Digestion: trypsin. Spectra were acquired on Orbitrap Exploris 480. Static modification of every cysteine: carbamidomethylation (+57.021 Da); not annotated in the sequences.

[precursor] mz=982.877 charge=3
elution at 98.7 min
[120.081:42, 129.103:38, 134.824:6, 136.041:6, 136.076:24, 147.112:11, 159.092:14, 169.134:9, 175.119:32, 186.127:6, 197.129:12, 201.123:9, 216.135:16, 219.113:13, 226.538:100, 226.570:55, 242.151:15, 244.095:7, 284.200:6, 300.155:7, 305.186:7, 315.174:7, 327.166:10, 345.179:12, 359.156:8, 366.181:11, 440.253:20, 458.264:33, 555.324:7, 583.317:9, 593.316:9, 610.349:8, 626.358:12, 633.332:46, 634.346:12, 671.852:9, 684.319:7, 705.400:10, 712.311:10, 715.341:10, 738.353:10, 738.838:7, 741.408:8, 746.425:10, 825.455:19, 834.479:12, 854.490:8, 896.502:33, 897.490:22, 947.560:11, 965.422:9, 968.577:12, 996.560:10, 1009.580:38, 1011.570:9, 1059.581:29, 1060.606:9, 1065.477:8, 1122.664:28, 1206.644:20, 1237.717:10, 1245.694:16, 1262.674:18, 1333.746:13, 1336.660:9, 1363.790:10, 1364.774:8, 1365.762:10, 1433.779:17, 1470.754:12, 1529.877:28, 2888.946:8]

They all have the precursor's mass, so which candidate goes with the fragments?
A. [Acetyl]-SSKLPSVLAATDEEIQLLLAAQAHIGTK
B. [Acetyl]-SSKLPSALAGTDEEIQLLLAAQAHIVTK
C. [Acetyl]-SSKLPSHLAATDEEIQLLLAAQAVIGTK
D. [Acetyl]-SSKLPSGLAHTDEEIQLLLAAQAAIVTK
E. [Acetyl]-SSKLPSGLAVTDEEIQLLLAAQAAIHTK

A: [Acetyl]-SSKLPSVLAATDEEIQLLLAAQAHIGTK. b and y ions matched in the spectrum: 16 for A, 6 for B, 6 for C, 5 for D and 5 for E.

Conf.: confident
Fragment matches: 129.103: y(1)-18 | 147.112: y(1) | 201.123: y(4)-17^2 | 305.186: y(3) | 327.166: b(3)-18 | 345.179: b(3) | 359.156: internal AATD | 440.253: b(4)-18 | 458.264: b(4) | 555.324: b(5) | 626.358: y(6) | 741.408: b(7) | 825.455: y(8) | 854.490: b(8) | 896.502: y(9) | 968.577: a(10) | 996.560: b(10) | 1009.580: y(10) | 1122.664: y(11) | 1363.790: y(13) | 1365.762: y(26)^2 | 1470.754: b(14)